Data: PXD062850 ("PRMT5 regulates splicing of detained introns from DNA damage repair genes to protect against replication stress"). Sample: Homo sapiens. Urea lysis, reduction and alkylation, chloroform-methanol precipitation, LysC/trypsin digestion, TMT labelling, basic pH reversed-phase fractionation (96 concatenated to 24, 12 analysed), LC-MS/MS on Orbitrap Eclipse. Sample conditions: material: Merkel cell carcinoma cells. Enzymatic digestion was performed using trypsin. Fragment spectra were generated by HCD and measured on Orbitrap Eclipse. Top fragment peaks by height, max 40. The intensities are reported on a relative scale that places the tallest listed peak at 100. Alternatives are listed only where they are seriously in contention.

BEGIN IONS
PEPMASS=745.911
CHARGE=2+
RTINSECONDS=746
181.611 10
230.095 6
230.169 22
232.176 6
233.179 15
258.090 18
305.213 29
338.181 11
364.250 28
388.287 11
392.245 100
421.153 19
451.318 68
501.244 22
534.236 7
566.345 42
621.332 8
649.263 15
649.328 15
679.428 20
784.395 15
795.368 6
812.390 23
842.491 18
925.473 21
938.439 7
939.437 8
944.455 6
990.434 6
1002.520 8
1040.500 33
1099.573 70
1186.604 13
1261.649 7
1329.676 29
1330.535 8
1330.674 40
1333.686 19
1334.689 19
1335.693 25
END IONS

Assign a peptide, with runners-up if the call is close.
- (tmtpro)-SPC(cam)YIDK(tmtpro)	99%

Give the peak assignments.
230.095 -> int. PC(cam)-CO, 258.090 -> int. PC(cam), 305.213 -> whole tag, 364.250 -> a1, 392.245 -> b1, 421.153 -> int. PC(cam)Y, 451.318 -> y1, 534.236 -> int. PC(cam)YI, 566.345 -> y2, 621.332 -> a3, 649.263 -> int. PC(cam)YID, 649.328 -> b3, 679.428 -> y3, 784.395 -> a4, 812.390 -> b4, 842.491 -> y4, 925.473 -> b5, 1002.520 -> y5, 1040.500 -> b6, 1099.573 -> y6

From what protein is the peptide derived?
Aldehyde dehydrogenase family 3 member A2 (ALDH3A2, P51648), residues 212 to 218.

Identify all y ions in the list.
y1, y2, y3, y4, y5 and y6.